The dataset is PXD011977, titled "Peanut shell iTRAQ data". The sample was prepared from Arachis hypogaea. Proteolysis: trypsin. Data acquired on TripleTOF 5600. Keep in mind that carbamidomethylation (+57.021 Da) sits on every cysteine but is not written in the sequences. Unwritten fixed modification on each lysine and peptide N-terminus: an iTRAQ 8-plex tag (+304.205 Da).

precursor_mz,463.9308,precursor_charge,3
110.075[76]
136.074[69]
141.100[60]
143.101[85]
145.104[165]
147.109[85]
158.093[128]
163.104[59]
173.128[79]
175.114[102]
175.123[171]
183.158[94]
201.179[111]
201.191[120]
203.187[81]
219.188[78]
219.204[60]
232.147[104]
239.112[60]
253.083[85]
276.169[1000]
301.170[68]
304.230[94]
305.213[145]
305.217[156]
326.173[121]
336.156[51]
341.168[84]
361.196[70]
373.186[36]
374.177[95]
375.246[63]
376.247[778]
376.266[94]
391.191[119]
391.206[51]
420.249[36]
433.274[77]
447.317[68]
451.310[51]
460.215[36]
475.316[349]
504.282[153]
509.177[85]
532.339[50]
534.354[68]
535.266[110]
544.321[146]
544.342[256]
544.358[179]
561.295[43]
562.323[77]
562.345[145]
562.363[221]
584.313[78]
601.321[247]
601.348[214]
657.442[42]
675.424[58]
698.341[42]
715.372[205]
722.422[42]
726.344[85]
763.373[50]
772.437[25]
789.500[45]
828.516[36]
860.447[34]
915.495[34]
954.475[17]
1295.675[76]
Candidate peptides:
1) AVSINPLDTR 0.99
Modifications: only the fixed ones
Molecular formula: C53[13C]7H104N17[15N]O19
Calculated monoisotopic mass: 1388.7930 Da
Bond coverage: 8 of 9
Observed mass: 1388.771 Da
Labelled peaks: y(2) 276.169 | b(1) 376.247 | b(2) 475.316 | b(3)-H2O 544.342 | y(5) 601.321 | y(6) 715.372 | y(4) 504.282 | intact tag 305.213 | b(3) 562.345 | y(1)-NH3 158.093 | y(3) 391.191 | y(5)-NH3 584.313 | a(3) 534.354 | y(5)²⁺ 301.170 | a(2) 447.317 | b(4) 675.424 | y(6)-NH3 698.341 | y(3)-H2O 373.186 | y(8) 915.495 | b(5)-NH3 772.437